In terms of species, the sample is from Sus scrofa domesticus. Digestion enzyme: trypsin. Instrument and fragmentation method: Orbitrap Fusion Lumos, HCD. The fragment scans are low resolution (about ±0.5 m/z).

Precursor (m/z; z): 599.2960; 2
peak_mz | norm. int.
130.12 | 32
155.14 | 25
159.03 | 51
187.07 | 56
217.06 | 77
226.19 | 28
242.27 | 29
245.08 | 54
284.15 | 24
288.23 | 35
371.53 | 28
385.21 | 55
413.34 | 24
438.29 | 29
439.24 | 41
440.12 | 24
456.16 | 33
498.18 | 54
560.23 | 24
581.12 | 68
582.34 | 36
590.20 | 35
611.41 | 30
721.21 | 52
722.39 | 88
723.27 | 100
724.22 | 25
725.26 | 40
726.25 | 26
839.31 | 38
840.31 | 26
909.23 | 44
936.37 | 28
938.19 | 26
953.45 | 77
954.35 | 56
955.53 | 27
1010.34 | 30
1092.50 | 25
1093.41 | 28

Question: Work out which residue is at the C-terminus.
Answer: Lysine, written K.

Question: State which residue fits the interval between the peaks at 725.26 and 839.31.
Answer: The residue mass of asparagine (N) is 114.04, which matches the gap of 114.05.

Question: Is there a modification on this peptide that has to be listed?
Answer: Yes. Modification entry: a heavy SILAC label on K10.

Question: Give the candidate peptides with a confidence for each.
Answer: DENNNLLTEK[+8.0142] (firm)

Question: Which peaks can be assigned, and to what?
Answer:
155.14 → y1 +K[+8.0142]
284.15 → y2 +E
385.21 → y3 +T
498.18 → y4 +L
611.41 → y5 +L
725.26 → y6 +N
839.31 → y7 +N
953.45 → y8 +N
245.08 → b2 +DE
936.37 → y8-NH3
456.16 → b4-NH3
217.06 → a2
590.20 → p-H2O(2+)
840.31 → y7 isotope
954.35 → y8 isotope

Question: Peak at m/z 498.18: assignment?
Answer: The signal at m/z 498.18 is annotated y4: the last 4 residues (LTEK), charge 1+.

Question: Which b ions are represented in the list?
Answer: b2.

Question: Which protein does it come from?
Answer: SPARC (SPARC, P20112), residues 179 to 188 (not unique: other genes encoding it, 1).